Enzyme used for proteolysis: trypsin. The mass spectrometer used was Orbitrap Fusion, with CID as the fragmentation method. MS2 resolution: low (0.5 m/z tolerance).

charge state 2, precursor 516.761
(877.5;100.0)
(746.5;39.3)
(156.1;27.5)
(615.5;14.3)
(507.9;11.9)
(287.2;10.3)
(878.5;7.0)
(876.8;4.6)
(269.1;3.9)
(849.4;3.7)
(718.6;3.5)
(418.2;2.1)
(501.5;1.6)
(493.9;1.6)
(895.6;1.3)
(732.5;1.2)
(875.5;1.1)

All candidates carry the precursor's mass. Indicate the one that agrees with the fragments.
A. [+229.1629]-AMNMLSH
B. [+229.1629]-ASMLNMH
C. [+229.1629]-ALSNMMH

(C)

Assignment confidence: 99%
Assigned peaks:
156.1,y1
287.2,y2
418.2,y3
501.5,b3
615.5,b4
746.5,b5
877.5,b6
269.1,y2-H2O
718.6,a5
849.4,a6
507.9,p-H2O++
878.5,b6 13C